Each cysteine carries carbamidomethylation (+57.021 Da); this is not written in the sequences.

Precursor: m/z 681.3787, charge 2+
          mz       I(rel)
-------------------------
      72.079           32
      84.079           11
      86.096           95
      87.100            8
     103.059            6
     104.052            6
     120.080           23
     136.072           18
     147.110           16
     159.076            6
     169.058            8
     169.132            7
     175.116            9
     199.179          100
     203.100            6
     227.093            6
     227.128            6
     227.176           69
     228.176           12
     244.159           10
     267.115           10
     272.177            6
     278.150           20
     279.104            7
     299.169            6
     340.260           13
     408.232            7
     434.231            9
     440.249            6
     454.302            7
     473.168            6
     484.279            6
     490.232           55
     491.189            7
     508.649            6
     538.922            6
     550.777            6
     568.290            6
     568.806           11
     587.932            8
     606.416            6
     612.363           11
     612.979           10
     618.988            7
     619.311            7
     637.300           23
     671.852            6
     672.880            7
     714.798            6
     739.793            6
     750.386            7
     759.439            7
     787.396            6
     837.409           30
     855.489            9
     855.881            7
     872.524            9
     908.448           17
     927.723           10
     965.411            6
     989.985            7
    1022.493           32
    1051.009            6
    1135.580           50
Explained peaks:
* 147.11 = y1
* 278.15 = y2
* 490.23 = y4
* 637.30 = y5
* 750.39 = y6
* 837.41 = y7
* 908.45 = y8
* 1022.49 = y9
* 1135.58 = y10
* 568.29 = y10²⁺
* 227.18 = b2
* 340.26 = b3
* 454.30 = b4
* 612.36 = b6
* 872.52 = b8
* 855.49 = b8-NH3
* 199.18 = a2
* 159.08 = internal AS
* 299.17 = internal LNA
* 84.08 = imm K-NH3
* 86.10 = imm L/I
* 104.05 = imm M
* 120.08 = imm F
* 87.10 = imm L/I M+1
Best hit: LILNASLFPDMK
Estimated probability: 99%
Modified residues: none
Elemental formula: C63H104N14O17S
Theoretical neutral mass: 1360.7425 Da
Precursor error: +0.3 ppm
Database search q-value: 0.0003
Source protein: Ran-specific GTPase-activating protein 2 (L484_019435, W9S4T9)
Precursor neutral mass: 1360.743 Da
Order not fixed by the main ion series: P9-D10

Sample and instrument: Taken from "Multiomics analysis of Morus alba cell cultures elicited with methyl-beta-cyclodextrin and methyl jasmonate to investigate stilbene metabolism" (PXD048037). Organism of origin: Morus alba. Conditions of this sample: material: suspension culture cells; extract: total protein, phenol extraction, tryptic digest. The sample was digested using trypsin. The fragmentation method was CID, and the measurements were made on 6550 iFunnel Q-TOF LC/MS.